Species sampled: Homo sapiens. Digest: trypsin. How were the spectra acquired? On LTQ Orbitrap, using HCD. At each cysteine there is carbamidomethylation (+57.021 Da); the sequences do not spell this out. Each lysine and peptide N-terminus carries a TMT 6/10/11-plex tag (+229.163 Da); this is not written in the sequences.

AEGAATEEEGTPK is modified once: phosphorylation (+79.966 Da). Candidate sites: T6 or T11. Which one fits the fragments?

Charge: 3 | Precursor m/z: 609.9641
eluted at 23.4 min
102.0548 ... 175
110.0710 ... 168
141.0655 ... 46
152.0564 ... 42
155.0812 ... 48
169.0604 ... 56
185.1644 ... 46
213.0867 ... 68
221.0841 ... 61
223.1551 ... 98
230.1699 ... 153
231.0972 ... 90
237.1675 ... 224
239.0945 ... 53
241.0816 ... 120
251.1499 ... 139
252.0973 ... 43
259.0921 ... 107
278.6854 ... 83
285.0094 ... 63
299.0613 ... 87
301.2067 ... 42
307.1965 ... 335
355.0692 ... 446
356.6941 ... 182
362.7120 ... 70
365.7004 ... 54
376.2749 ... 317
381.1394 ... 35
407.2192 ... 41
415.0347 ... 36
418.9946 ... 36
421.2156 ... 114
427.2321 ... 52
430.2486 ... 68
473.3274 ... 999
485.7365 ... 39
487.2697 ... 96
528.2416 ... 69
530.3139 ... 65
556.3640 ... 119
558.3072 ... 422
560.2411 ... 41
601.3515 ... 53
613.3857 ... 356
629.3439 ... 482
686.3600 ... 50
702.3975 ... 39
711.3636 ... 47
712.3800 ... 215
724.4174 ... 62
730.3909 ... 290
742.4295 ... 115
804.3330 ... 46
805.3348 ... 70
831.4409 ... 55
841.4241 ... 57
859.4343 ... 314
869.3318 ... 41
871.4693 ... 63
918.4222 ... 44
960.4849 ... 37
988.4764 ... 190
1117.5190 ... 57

The modification is located at T11, i.e. AEGAATEEEGT(ph)PK. Compatible with b6 at 730.3909, b7 at 859.4343 and b8 at 988.4764: T11. Not compatible: T6.

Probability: 99%
Labelled peaks: 102.0548 is immonium E | 213.0867 is int(TE-18) | 230.1699 is whole tag | 231.0972 is int(TE) | 237.1675 is y2(2+) | 241.0816 is int(EE-18) | 259.0921 is int(EE) | 278.6854 is y3-98(2+) | 301.2067 is b1 | 307.1965 is y4-98(2+) | 376.2749 is y1 | 430.2486 is b2 | 473.3274 is y2 | 487.2697 is b3 | 530.3139 is a4 | 556.3640 is y3-98 | 558.3072 is b4 | 601.3515 is a5 | 613.3857 is y4-98 | 629.3439 is b5 | 702.3975 is a6 | 711.3636 is y4 | 712.3800 is b6-18 | 730.3909 is b6 | 742.4295 is y5-98 | 831.4409 is a7 | 841.4241 is b7-18 | 859.4343 is b7 | 871.4693 is y6-98 | 960.4849 is a8 | 988.4764 is b8 | 1117.5190 is b9